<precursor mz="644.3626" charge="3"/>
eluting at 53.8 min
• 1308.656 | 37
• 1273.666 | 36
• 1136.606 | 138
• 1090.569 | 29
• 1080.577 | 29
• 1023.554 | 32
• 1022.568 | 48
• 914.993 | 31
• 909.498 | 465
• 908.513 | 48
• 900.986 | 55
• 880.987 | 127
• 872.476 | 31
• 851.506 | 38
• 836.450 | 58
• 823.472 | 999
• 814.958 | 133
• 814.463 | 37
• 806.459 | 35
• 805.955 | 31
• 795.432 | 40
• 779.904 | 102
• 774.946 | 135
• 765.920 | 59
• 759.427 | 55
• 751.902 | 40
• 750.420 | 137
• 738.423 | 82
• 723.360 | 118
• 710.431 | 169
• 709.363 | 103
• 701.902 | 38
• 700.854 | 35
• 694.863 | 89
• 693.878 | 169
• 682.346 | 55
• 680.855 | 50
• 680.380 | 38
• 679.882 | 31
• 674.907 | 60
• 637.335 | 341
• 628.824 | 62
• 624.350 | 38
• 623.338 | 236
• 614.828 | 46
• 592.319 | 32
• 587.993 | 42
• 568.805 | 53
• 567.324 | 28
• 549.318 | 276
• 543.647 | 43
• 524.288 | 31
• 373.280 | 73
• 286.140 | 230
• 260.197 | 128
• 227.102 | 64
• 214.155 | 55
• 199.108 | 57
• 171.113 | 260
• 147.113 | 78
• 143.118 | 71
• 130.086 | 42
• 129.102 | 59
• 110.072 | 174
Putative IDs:
#1 LGDPEALRDLLNNHILK, very high
Chemical formula: C85H143N25O26
Share of listed intensity explained: 62%
Backbone bonds with an ion: 11 of 16
Protein match: Transforming growth factor-beta-induced protein ig-h3 (TGFBI, Q15582)
Residues: 297-313
Taxon: Homo sapiens
Neutral mass: 1930.066 Da
Residues the ladder does not order: L7-L10, N12-H14
Assignments:
m/z 147.113: y1+
m/z 260.197: y2+
m/z 373.280: y3+
m/z 738.423: y6+
m/z 851.506: y7+
m/z 674.907: y11++
m/z 710.431: y12++
m/z 774.946: y13++
m/z 823.472: y14++
m/z 549.318: y14+++
m/z 880.987: y15++
m/z 909.498: y16++
m/z 171.113: b2+
m/z 286.140: b3+
m/z 1080.577: b10+
m/z 779.904: b14++
m/z 836.450: b15++
m/z 129.102: y1-H2O+
m/z 130.086: y1-NH3+
m/z 814.463: y14-H2O++
m/z 814.958: y14-NH3++
m/z 872.476: y15-NH3++
m/z 900.986: y16-NH3++
m/z 143.118: a2+
m/z 199.108: int. PE-CO
m/z 227.102: int. PE
m/z 567.324: int. PEALR
m/z 110.072: immonium H

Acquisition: The sample derives from Homo sapiens. Fragmentation was done with HCD.